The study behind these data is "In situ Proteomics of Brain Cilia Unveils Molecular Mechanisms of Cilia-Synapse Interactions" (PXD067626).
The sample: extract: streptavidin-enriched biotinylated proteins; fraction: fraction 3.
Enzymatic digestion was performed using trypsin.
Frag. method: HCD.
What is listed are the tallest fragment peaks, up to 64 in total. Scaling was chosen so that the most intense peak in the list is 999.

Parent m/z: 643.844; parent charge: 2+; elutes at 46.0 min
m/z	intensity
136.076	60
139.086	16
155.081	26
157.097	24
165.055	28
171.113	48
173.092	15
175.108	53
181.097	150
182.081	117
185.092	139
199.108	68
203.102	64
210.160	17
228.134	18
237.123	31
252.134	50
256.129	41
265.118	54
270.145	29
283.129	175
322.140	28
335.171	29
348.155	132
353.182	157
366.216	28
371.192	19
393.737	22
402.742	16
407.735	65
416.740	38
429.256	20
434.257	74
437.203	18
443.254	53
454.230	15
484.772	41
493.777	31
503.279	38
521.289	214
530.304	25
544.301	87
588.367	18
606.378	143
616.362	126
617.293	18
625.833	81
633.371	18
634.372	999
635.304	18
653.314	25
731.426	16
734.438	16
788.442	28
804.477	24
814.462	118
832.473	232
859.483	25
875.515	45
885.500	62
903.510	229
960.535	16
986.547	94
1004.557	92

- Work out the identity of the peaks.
  y1 +Y 182.08, y2 +T 283.13, y6 653.31, b1 +[TMTpro]-E 434.26, b2 +S 521.29, b3 +L 634.37, b4 +P 731.43, b5 +T 832.47, b6 +A 903.51, b7 +T 1004.56, y2-H2O 265.12, y4-H2O 437.20, y6-H2O 635.30, b2-H2O 503.28, b3-H2O 616.36, b5-H2O 814.46, b6-H2O 885.50, b7-H2O 986.55, a3 606.38, a5 804.48, a6 875.52, TA-H2O internal 155.08, PT-CO internal 171.11, TA internal 173.09, TT-CO internal 175.11, PT-H2O internal 181.10, TT-H2O internal 185.09, PT internal 199.11, TT internal 203.10, PTA-H2O internal 252.13, PTA internal 270.15, PTAT internal 371.19, immonium Y 136.08

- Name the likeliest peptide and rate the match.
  {"[TMTpro]-ESLPTATTY": "very strong"}